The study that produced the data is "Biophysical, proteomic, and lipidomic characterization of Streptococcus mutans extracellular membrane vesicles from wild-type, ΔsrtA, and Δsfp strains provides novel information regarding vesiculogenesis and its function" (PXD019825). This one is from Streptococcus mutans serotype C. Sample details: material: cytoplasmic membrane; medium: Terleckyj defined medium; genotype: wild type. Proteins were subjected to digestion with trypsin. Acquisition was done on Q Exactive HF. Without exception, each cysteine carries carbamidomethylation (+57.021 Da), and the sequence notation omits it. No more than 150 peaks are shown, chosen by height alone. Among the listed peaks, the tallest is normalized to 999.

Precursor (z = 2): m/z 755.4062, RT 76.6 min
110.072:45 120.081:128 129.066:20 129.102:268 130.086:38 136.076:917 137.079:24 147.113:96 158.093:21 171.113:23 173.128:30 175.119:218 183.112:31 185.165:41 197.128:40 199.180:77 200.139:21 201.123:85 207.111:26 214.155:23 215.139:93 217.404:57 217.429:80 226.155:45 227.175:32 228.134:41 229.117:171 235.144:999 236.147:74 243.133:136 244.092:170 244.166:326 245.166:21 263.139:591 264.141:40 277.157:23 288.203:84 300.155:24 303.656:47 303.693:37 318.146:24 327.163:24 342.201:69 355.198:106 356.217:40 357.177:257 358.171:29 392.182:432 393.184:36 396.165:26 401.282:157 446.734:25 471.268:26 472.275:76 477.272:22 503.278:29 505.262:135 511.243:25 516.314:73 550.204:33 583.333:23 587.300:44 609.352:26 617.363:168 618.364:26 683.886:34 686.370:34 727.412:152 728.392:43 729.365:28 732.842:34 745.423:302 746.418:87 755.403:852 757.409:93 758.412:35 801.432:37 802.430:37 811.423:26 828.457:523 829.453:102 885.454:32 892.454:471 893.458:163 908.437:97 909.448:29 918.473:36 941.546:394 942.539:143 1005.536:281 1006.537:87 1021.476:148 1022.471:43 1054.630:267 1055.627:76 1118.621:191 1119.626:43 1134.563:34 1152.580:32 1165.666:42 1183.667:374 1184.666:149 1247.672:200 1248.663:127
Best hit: YVELIM[+15.9949]QTDIIR, 99%
Mods: oxidation on M6
Calculated monoisotopic mass: 1508.7909 Da
Explained intensity: 72%
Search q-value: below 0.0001
Source protein: Phosphoenolpyruvate carboxylase (ppc, Q8DV10)
Protein positions: 181-192
Taxon: Streptococcus mutans
Order not shown by the fragments: Y1-V2
Ion assignments: 136.076 -> imm Y | 137.079 -> imm Y M+1 | 158.093 -> y1-NH3 | 175.119 -> y1 | 199.180 -> internal LI-CO | 201.123 -> internal VE-CO | 215.139 -> internal EL-CO | 227.175 -> internal LI | 229.117 -> internal VE | 235.144 -> a2 | 236.147 -> a2 M+1 | 243.133 -> internal EL | 263.139 -> b2 | 264.141 -> b2 M+1 | 288.203 -> y2 | 342.201 -> internal VEL | 356.217 -> internal ELI | 392.182 -> b3 | 393.184 -> b3 M+1 | 401.282 -> y3 | 446.734 -> y7^2 | 477.272 -> a4 | 503.278 -> y8^2 | 505.262 -> b4 | 516.314 -> y4 | 617.363 -> y5 | 618.364 -> y5 M+1 | 727.412 -> y6-H2O | 728.392 -> y6-NH3 | 745.423 -> y6 | 755.403 -> precursor^2 | 828.457 -> y7-CH4SO | 829.453 -> y7-CH4SO M+1 | 892.454 -> y7 | 893.458 -> y7 M+1 | 941.546 -> y8-CH4SO | 1005.536 -> y8 | 1006.537 -> y8 M+1 | 1054.630 -> y9-CH4SO | 1055.627 -> y9-CH4SO M+1 | 1118.621 -> y9 | 1119.626 -> y9 M+1 | 1183.667 -> y10-CH4SO | 1184.666 -> y10-CH4SO M+1 | 1247.672 -> y10